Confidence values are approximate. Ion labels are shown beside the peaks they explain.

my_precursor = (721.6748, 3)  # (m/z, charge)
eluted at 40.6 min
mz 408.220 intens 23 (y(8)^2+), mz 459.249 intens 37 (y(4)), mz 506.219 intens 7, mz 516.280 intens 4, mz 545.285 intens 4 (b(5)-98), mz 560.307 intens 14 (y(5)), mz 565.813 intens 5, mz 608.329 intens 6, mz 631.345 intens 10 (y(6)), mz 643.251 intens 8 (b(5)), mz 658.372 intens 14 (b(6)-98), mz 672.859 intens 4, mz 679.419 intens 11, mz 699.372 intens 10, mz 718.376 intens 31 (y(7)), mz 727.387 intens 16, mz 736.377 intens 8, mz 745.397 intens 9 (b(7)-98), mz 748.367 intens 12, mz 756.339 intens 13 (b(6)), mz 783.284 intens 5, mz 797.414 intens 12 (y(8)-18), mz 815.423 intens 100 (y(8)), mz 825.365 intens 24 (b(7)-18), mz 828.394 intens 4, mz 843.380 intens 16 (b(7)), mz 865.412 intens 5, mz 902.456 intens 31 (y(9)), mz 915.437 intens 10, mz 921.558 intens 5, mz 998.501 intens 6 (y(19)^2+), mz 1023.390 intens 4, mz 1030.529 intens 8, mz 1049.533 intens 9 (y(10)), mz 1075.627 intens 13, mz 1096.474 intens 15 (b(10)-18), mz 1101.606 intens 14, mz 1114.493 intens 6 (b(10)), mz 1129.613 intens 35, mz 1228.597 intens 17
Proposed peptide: S[Phospho]PHQLLSPSSFSPSATPSQK 99%
Modifications: phosphorylation on S1
Elemental formula: C91H144N25O34P
Monoisotopic mass: 2162.0045 Da
Bond coverage: 11 of 19
Protein match: DNA polymerase alpha subunit B (POLA2, Q14181)
Order not shown by the fragments: P2-L5, P8-S10, P17-K20

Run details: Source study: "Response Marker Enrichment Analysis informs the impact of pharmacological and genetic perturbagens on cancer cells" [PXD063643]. The analysed material came from Homo sapiens. Sample conditions: strain: MV4-11; material: acute myeloid leukaemia cell line cells; health: acute myeloid leukaemia; extract: phosphopeptide enrichment (TiO2). Protein cleavage by trypsin. The data come from Q Exactive.